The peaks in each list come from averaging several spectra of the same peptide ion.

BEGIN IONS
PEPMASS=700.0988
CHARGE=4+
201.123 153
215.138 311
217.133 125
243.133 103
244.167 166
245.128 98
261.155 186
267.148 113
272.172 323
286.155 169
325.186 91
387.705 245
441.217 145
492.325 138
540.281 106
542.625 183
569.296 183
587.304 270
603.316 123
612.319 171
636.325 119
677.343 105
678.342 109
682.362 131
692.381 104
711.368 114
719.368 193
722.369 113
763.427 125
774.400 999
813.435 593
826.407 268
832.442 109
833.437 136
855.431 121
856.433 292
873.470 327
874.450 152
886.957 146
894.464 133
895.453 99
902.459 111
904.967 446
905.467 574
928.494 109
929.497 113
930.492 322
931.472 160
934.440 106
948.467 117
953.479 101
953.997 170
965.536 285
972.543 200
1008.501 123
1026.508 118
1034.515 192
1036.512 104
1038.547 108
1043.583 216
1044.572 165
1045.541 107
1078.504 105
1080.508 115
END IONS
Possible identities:
1) TLEW(ox)ATSSPPPFYNFAVVPHVHER	strong, 85%
Modifications: oxidation on W4 | Intensity explained: 41% | Cleavages seen: 11 of 23 | From protein: Cytochrome bo(3) ubiquinol oxidase subunit 1 (cyoB, P0ABI8) | Species: Escherichia coli | Residues whose order the peaks leave open: T1-L2, E3-S8, P11-F15, H22-R24
Matched peaks:
- b2, 215.138
- y2-H2O, 286.155
- y6²⁺, 387.705
- y3, 441.217
- y4, 540.281
- y10-NH3²⁺, 587.304
- y5, 677.343
- y6, 774.400
- y7-H2O, 855.431
- y14²⁺, 856.433
- y7, 873.470
- y15²⁺, 904.967
- y15²⁺ 13C, 905.467
- y16²⁺, 953.479
- y16²⁺ 13C, 953.997
- y8, 972.543
- y9, 1043.583
- y9 13C, 1044.572

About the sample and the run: Species of origin: Escherichia coli. Fragmentation was carried out by HCD.